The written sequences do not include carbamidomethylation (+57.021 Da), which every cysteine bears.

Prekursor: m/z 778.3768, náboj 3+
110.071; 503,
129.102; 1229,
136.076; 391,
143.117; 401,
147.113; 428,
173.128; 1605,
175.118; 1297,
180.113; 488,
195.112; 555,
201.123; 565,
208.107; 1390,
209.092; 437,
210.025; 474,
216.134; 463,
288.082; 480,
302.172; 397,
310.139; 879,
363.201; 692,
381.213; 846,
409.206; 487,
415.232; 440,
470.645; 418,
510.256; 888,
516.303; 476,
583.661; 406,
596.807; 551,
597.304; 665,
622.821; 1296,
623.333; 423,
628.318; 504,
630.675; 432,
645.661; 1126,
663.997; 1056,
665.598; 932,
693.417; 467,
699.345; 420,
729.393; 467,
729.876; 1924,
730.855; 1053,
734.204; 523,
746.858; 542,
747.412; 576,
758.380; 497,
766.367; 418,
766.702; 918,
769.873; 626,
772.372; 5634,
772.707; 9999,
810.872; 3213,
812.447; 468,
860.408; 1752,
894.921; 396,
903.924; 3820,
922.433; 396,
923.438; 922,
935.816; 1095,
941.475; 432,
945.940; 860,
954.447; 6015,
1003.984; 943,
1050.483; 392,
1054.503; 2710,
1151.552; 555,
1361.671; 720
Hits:
1) QPTVTSVCSESAQELAEGQRR [almost certain, 99%]
Mods: only the fixed ones; Share of listed intensity explained: 67%; Protein's organism: Mus musculus; Residues whose order the peaks leave open: Q1-P2, S9-E10, S11-E14, L15-E17, G18-R20
Identified fragments:
y1: 175.12
y4: 516.30
y7²⁺: 415.23
y11²⁺: 622.82
y13²⁺: 730.86
y14²⁺: 810.87
y15²⁺: 860.41
y16²⁺: 903.92
y17²⁺: 954.45
y18²⁺: 1003.98
y19²⁺: 1054.50
y5-NH3: 628.32
y6-NH3: 699.35
y7-NH3: 812.45
y8-NH3: 941.48
y16-H2O²⁺: 894.92
y17-NH3²⁺: 945.94
b2-H2O: 208.11
b2-NH3: 209.09
b3-NH3: 310.14
b4-NH3: 409.21
b5-NH3: 510.26
precursor-H2O³⁺: 772.37
precursor-NH3³⁺: 772.71
int TV-CO: 173.13
int TV: 201.12
int TVT: 302.17

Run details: The sample was taken from Mus musculus. Recorded for this sample: material: keratinocytes; genotype: Cre-inducible TurboID-MAP3K1 transgenic. The digesting enzyme was trypsin. The peptide ions were fragmented by HCD; the mass spectrometer was Orbitrap Eclipse.